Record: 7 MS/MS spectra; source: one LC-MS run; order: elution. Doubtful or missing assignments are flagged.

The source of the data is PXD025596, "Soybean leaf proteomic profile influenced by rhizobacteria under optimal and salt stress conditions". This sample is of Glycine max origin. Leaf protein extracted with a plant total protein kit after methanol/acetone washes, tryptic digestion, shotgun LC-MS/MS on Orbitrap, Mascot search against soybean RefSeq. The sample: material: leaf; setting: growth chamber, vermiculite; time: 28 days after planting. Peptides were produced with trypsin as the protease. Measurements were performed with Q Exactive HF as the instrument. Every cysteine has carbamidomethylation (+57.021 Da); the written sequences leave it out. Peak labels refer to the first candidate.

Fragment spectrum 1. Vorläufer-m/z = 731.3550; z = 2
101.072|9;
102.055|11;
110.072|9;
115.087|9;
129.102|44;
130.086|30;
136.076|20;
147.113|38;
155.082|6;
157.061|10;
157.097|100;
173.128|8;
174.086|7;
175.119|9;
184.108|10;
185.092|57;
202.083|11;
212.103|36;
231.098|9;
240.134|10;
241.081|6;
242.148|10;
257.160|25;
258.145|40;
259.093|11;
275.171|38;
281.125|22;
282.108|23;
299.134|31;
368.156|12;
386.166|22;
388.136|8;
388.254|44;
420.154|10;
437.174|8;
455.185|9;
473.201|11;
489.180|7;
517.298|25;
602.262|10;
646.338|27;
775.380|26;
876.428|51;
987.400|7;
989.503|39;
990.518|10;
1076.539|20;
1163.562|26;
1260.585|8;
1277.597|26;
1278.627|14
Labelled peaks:
m/z 147.11: y1 +K
m/z 275.17: y2 +Q
m/z 388.25: y3 +I
m/z 517.30: y4 +E
m/z 646.34: y5 +E
m/z 775.38: y6 +E
m/z 876.43: y7 +T
m/z 989.50: y8 +L
m/z 1076.54: y9 +S
m/z 1163.56: y10 +S
m/z 1277.60: y11 +N
m/z 185.09: b2 +SP
m/z 299.13: b3 +N
m/z 386.17: b4 +S
m/z 473.20: b5 +S
m/z 129.10: y1-H2O
m/z 130.09: y1-NH3
m/z 257.16: y2-H2O
m/z 258.15: y2-NH3
m/z 1260.59: y11-NH3
m/z 281.13: b3-H2O
m/z 282.11: b3-NH3
m/z 368.16: b4-H2O
m/z 455.19: b5-H2O
m/z 157.10: a2
m/z 174.09: internal NS-CO
m/z 184.11: internal PN-CO
m/z 202.08: internal NS
m/z 212.10: internal PN
m/z 231.10: internal TE
m/z 241.08: internal EE-H2O
m/z 242.15: internal IQ
m/z 259.09: internal EE
m/z 388.14: internal EEE
m/z 489.18: internal TEEE
m/z 101.07: Imm-Q
m/z 102.06: Imm-E
Leading candidate: SPNSSLTEEEIQK
Reliability: near certain

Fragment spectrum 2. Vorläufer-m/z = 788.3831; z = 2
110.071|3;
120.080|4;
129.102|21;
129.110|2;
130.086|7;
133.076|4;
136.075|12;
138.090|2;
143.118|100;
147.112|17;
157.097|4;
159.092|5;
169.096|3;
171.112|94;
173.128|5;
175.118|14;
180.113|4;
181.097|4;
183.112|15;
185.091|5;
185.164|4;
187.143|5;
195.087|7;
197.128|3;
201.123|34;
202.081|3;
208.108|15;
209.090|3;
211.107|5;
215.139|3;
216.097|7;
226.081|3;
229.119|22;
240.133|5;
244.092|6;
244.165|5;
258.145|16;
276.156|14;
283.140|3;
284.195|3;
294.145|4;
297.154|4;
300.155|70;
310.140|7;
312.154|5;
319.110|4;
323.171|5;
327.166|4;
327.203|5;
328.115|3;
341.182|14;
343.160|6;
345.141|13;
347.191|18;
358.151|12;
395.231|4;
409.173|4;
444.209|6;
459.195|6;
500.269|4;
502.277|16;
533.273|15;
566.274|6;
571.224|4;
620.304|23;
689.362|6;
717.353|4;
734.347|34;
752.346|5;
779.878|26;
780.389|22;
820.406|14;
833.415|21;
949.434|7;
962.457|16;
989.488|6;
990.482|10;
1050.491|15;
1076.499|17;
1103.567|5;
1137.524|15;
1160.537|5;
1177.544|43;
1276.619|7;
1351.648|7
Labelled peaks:
m/z 147.11: y1 +K
m/z 276.16: y2 +E
m/z 347.19: y3 +A
m/z 533.27: y4 +W
m/z 620.30: y5 +S
m/z 734.35: y6 +N
m/z 833.42: y7 +V
m/z 962.46: y8 +E
m/z 1076.50: y9 +N
m/z 1177.54: y10 +T
m/z 1276.62: y11 +V
m/z 171.11: b2 +AV
m/z 300.16: b3 +E
m/z 500.27: b5 +VT
m/z 129.10: y1-H2O
m/z 130.09: y1-NH3
m/z 258.15: y2-H2O
m/z 143.12: a2
m/z 779.88: precursor-NH3²⁺
m/z 173.13: internal VT-CO
m/z 183.11: internal VT-H2O
m/z 201.12: internal VT
m/z 202.08: internal NS
m/z 211.11: internal VE-H2O
m/z 216.10: internal TN
m/z 226.08: internal NE-H2O
m/z 229.12: internal VE
m/z 244.09: internal NE
m/z 343.16: internal NEV
m/z 345.14: internal TNE
m/z 444.21: internal EVTN
m/z 459.20: internal NSWA
m/z 159.09: Imm-W
Leading candidate: AVEVTNEVNSWAEK
Reliability: near certain

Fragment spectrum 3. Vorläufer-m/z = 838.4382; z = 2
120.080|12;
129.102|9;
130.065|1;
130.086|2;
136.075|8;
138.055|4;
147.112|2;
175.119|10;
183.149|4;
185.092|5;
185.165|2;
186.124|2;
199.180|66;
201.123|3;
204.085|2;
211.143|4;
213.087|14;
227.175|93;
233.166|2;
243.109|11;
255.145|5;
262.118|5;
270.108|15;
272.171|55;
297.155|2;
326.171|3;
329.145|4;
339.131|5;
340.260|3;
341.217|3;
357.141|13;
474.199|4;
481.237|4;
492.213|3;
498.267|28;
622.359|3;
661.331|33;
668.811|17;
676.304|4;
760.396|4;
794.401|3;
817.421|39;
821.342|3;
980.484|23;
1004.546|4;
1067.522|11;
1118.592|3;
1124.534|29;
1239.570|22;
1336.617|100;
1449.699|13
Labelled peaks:
m/z 175.12: y1 +R
m/z 272.17: y2 +P
m/z 498.27: y4 +PE
m/z 661.33: y5 +Y
m/z 760.40: y6 +V
m/z 817.42: y7 +G
m/z 980.48: y8 +Y
m/z 1067.52: y9 +S
m/z 1124.53: y10 +G
m/z 1239.57: y11 +D
m/z 1336.62: y12 +P
m/z 668.81: y12²⁺
m/z 1449.70: y13 +L
m/z 227.18: b2 +IL
m/z 340.26: b3 +L
m/z 255.15: y2-NH3
m/z 481.24: y4-NH3
m/z 199.18: a2
m/z 183.15: internal LP-CO
m/z 185.09: internal PD-CO
m/z 211.14: internal LP
m/z 213.09: internal PD
m/z 270.11: internal PDG
m/z 326.17: internal LPD
m/z 357.14: internal PDGS
m/z 136.08: Imm-Y
Leading candidate: ILLPDGSYGVYPEPR
Reliability: near certain

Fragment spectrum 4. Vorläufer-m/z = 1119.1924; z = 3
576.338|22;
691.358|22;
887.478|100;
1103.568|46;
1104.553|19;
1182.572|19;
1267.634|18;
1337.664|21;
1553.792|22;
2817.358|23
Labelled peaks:
m/z 576.34: y6
m/z 691.36: y7 +D
m/z 887.48: y9 +PV
m/z 1103.57: y11 +TD
m/z 1337.66: y13 +AY
Leading candidate: SKPGDQYGSYVLQFADDFAYTDPVDGSVVSK
Reliability: toss-up

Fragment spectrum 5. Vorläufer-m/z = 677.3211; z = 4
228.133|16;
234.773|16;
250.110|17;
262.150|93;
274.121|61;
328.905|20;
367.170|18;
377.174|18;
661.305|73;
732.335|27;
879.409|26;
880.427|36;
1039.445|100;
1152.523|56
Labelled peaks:
m/z 262.15: y2 +SR
m/z 377.17: y3 +D
m/z 661.31: y5 +FH
m/z 732.34: y6 +A
m/z 879.41: y7 +F
m/z 1039.45: y8 +C
m/z 1152.52: y9 +I
m/z 274.12: b2 +LC
m/z 228.13: internal VQ
Leading candidate: LCNM[Oxidation]DIISHVQQVICFAFHDSR
Reliability: very likely

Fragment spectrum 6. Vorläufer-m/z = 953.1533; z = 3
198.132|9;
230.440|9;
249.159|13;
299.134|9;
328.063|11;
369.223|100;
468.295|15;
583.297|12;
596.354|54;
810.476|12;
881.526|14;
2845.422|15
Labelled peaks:
m/z 369.22: y3 +PPR
m/z 468.30: y4 +V
m/z 596.35: y6 +GA
m/z 810.48: y8 +TL
m/z 881.53: y9 +A
m/z 249.16: a2
m/z 299.13: internal PSN
Leading candidate: YIPSNTFSFYDQLLDATATLGAVPPR
Reliability: toss-up

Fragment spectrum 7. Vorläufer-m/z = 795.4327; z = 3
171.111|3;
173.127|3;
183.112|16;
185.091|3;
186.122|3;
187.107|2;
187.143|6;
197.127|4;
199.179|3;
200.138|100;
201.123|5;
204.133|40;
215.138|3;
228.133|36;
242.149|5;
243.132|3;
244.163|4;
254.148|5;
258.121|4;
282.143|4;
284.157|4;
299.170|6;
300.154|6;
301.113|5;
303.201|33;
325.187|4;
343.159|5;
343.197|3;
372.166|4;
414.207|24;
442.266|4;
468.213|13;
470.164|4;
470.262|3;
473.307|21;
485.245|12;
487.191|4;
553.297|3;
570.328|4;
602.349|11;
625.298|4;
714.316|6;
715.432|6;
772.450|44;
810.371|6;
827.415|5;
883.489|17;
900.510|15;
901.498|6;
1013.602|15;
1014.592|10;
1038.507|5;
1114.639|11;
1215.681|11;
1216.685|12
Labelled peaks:
m/z 204.13: y2 +GK
m/z 303.20: y3 +V
m/z 473.31: y5 +GI
m/z 602.35: y6 +E
m/z 715.43: y7 +L
m/z 772.45: y8 +G
m/z 900.51: y9 +Q
m/z 1013.60: y10 +L
m/z 1114.64: y11 +T
m/z 1215.68: y12 +T
m/z 228.13: b2 +NI
m/z 414.21: b3 +W
m/z 485.25: b4 +A
m/z 714.32: b6 +ND
m/z 186.12: y2-H2O
m/z 187.11: y2-NH3
m/z 883.49: y9-NH3
m/z 810.37: b7-NH3
m/z 1038.51: b10-H2O
m/z 200.14: a2
m/z 171.11: internal GL
m/z 173.13: internal SL-CO
m/z 183.11: internal SL-H2O
m/z 187.14: internal LT-CO
m/z 197.13: internal LT-H2O
m/z 201.12: internal SL
m/z 215.14: internal LT
m/z 242.15: internal LQ
m/z 243.13: internal LE
m/z 258.12: internal WA
m/z 299.17: internal LQG
m/z 300.15: internal DLA
m/z 301.11: internal AND
m/z 325.19: internal TLQ-H2O
m/z 343.16: internal NDL
m/z 343.20: internal TLQ
m/z 372.17: internal WAN
m/z 487.19: internal WAND
m/z 1216.69: y12 13C
Leading candidate: NIWANDLAASLTTLQGLEGIVGK
Reliability: near certain